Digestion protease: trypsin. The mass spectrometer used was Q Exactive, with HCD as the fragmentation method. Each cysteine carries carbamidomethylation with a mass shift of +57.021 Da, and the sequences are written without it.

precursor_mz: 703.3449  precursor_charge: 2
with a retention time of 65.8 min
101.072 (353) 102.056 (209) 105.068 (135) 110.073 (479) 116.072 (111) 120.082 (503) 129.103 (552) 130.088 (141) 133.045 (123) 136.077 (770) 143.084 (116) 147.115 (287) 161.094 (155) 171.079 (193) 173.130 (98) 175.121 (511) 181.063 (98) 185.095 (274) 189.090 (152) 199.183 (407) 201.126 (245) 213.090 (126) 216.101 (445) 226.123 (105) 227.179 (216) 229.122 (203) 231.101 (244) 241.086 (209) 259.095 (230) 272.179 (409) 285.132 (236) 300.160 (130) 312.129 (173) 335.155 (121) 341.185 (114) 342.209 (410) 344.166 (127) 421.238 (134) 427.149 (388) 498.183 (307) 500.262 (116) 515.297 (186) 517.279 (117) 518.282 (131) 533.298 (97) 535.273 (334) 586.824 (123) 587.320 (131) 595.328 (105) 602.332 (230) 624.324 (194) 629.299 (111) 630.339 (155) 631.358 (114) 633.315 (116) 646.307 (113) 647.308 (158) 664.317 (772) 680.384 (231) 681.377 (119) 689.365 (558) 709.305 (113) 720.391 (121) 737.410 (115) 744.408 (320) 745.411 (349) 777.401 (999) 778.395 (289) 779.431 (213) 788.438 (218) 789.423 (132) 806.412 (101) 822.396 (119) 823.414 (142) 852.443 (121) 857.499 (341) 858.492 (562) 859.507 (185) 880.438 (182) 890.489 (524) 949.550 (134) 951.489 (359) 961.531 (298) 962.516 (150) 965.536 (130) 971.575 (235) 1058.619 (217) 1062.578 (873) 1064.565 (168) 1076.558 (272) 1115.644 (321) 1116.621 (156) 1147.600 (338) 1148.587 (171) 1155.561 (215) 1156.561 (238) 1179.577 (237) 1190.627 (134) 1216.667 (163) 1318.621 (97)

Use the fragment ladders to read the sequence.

The precursor ion (m/z 703.3449, charge 2+) has a neutral mass of 1404.675 Da.

Stepping through the y ions from the C-terminus, beginning from water plus a proton (19.018):
y1 175.121: +156.103 = R
y2 335.155: +160.034 = C(+57.02)
y4 535.273: +200.118 = a gap that may be L/I + S, or T + V (this step gives no order)
y5 664.317: +129.044 = E
y6 777.401: +113.084 = L/I
y7 890.489: +113.088 = L/I
y8 961.531: +71.042 = A
y9 1076.558: +115.027 = D
y10 1147.600: +71.042 = A
From the end of the y ladder to the whole peptide (MH+): 258.08 = a gap consistent with E + E

So far the sequence reads [258.08 Da]ADALLE[200.118 Da]CR, with masses in place of the unread parts. I and L are not distinguished.

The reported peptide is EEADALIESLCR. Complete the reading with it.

EE weighs 258.085, for the gap of 258.08.
SL weighs 200.116, for the gap of 200.118.
The whole peptide comes to 1404.655 Da, against 1404.675 measured.

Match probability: 0.99
Assigned peaks: 102.056: a1; 133.045: imm(C(cam)); 175.121: y1; 231.101: a2; 241.086: b2-H2O; 259.095: b2; 300.160: DAL internal; 312.129: b3-H2O; 335.155: y2; 427.149: b4-H2O; 498.183: b5-H2O; 535.273: y4; 646.307: y5-H2O; 664.317: y5; 777.401: y6; 890.489: y7; 961.531: y8; 1076.558: y9; 1147.600: y10